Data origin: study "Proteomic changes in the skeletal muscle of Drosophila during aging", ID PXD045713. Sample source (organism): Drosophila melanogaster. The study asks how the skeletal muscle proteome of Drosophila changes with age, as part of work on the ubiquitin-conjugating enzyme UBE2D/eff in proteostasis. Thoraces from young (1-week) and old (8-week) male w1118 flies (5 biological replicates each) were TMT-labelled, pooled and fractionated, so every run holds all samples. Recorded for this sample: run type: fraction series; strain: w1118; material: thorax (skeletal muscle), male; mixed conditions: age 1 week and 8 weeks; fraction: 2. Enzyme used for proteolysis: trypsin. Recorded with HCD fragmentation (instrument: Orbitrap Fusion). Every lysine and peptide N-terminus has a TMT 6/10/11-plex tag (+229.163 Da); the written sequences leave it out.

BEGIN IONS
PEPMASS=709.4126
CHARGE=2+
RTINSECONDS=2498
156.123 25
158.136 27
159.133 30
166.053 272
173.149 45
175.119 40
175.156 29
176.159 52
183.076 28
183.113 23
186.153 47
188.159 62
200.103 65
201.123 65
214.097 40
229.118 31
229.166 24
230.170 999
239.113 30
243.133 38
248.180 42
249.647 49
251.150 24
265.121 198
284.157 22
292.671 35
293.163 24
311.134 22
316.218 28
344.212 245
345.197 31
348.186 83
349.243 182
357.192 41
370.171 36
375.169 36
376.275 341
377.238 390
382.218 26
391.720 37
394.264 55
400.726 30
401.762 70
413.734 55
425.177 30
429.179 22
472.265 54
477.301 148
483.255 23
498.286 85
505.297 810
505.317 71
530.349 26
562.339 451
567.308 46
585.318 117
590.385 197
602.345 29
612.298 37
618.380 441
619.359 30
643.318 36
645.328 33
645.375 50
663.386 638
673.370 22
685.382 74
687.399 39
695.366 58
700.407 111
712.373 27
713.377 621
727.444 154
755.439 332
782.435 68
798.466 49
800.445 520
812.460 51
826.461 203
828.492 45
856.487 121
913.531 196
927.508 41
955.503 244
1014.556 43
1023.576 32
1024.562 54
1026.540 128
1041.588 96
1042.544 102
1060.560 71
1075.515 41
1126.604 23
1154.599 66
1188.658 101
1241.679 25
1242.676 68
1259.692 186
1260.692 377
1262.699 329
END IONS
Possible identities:
1. FQLHTGEK | confident
Modified residues: only the fixed ones
Chemical formula: C59[13C]8H106N14[15N]2O17
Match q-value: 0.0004
Measured neutral mass: 1416.811 Da
Residues the ladder does not order: none
Annotated peaks:
ion	m/z
cleaved tag	230.170
HT internal	239.113
LH internal	251.150
a1	349.243
y1	376.275
b1	377.238
y5-H2O(2+)	391.720
y5(2+)	400.726
HTGE internal	425.177
a2	477.301
b2	505.297
y2	505.317
y3	562.339
a3	590.385
b3	618.380
y4-H2O	645.375
y4	663.386
precursor-H2O(2+)	700.407
a4	727.444
b4	755.439
y5-H2O	782.435
y5	800.445
a5	828.492
b5	856.487
y6	913.531
a7	1014.556
y7-H2O	1023.576
y7	1041.588
b7	1042.544